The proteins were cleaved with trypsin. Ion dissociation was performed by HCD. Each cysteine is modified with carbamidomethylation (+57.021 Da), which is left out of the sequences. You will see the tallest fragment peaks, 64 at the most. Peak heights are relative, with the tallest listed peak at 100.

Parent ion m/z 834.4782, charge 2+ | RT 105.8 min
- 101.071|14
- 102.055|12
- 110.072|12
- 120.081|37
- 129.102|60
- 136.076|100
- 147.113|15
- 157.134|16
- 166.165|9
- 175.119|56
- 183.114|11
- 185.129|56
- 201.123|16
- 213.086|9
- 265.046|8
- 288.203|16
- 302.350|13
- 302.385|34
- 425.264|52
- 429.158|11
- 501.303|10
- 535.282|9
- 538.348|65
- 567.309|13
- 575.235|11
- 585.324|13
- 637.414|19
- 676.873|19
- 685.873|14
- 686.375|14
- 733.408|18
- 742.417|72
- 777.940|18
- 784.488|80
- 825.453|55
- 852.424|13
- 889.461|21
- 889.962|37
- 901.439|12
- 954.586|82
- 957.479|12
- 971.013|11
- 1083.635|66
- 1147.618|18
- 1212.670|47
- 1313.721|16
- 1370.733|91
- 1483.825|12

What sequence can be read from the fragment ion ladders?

For the precursor at m/z 834.4782 in charge state 2+, the neutral mass is 1666.942 Da.

y ladder, starting at 19.018 for water plus a proton, read from the C-terminus:
y1 175.119: +156.101 = R
y2 288.203: +113.084 = L/I
y3 425.264: +137.061 = H
y4 538.348: +113.084 = L/I
y5 637.414: +99.066 = V
y6 784.488: +147.074 = F
y8 954.586: +170.098 = possibly A + V, or G + L/I (order not shown)
y9 1083.635: +129.049 = E
y10 1212.670: +129.035 = E
y11 1313.721: +101.051 = T
y12 1370.733: +57.012 = G
y13 1483.825: +113.092 = L/I
From the last y ion to the intact peptide (MH+): 184.12 = possibly A + L/I (order not shown)

Stepping through the b ions from the N-terminus, beginning from a proton (1.007):
b2 185.129: +184.122 = possibly A + L/I (order not shown)
b 585.324: +400.195 = an unread stretch

Together the steps give [184.122 Da]LGTEE[170.098 Da]FVLHLR, with each open stretch written as its mass. L is written for L/I.

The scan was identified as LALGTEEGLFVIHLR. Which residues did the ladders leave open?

184.122: LA, 184.121 by calculation
170.098: GL, 170.106 by calculation
Calculated mass 1666.941 Da; observed 1666.942 Da.

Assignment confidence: 99%
Peak annotations: 1370.733 [y_12] | 954.586 [y_8] | 784.488 [y_6] | 742.417 [y_13 2+] | 1083.635 [y_9] | 538.348 [y_4] | 185.129 [b_2] | 175.119 [y_1] | 425.264 [y_3] | 1212.670 [y_10] | 120.081 [imm F] | 637.414 [y_5] | 676.873 [y_12-H2O 2+] | 733.408 [y_13-H2O 2+] | 777.940 [y_14 2+] | 1313.721 [y_11] | 157.134 [a_2] | 288.203 [y_2] | 686.375 [y_12 2+ 13C] | 685.873 [y_12 2+] | 567.309 [b_6-H2O] | 585.324 [b_6] | 1483.825 [y_13] | 110.072 [imm H] | 102.055 [imm E]